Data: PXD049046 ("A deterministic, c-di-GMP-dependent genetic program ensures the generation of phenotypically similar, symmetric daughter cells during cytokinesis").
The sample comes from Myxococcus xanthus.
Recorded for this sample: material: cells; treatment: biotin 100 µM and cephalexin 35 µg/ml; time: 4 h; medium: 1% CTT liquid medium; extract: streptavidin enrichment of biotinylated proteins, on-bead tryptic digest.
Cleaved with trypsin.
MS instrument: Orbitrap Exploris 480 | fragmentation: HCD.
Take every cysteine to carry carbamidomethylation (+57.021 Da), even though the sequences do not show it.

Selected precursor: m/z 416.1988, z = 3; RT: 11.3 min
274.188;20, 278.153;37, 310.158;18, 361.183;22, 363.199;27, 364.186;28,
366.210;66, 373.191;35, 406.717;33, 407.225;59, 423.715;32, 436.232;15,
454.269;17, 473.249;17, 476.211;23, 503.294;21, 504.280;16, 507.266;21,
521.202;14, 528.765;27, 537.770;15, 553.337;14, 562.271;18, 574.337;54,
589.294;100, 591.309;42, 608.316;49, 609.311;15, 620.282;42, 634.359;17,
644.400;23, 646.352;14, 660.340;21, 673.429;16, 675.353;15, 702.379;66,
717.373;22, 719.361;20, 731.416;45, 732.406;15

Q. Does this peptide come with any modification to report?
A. No.

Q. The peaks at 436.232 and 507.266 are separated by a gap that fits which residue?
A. A residue mass of 71.037, that of alanine (A), matches the observed gap of 71.034.

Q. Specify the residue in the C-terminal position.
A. Arginine [R].

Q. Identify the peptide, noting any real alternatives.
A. GDEVTHTAFNR
Estimated confidence: 99%

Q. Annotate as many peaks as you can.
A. 608.316: y5+, 373.191: y6++, 423.715: y7++, 364.186: y6-H2O++, 528.765: y9-H2O++, 507.266: y4+, 473.249: y8++, 537.770: y9++, 436.232: y3+